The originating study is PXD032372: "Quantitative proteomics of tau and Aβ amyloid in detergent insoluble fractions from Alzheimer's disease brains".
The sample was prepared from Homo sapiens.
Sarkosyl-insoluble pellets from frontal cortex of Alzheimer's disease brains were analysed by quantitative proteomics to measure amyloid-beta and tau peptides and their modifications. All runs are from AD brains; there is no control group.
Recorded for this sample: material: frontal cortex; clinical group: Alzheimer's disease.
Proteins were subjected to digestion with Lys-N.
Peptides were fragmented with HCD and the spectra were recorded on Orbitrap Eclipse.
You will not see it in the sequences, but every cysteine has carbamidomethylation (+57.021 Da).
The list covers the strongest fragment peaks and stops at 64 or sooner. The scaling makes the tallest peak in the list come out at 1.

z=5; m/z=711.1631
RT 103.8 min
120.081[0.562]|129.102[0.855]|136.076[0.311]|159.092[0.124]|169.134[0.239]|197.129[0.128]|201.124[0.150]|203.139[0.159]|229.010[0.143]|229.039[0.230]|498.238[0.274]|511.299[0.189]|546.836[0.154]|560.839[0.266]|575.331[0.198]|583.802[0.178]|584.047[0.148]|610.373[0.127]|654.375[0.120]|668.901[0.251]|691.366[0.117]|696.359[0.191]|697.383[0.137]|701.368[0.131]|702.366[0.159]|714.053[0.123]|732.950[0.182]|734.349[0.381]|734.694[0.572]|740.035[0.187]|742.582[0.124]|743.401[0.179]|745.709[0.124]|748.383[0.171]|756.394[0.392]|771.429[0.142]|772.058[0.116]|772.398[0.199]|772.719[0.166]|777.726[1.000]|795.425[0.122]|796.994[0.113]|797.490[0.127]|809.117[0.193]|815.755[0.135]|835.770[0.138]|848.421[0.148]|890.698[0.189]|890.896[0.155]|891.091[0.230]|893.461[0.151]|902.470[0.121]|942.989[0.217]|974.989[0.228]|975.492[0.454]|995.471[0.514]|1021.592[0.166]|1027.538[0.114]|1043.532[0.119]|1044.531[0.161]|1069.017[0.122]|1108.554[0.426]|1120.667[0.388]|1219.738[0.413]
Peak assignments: 120.081 [immonium F]; 136.076 [immonium Y]; 498.238 [b8++]; 701.368 [b6]; 777.726 [y21+++]; 995.471 [b8]; 1108.554 [b9]
Best match: KLAMQEFM[Oxidation]ILPVGAANFREAM[Oxidation]RIGAEVYHNL 60%
Neutral mass: 3550.779 Da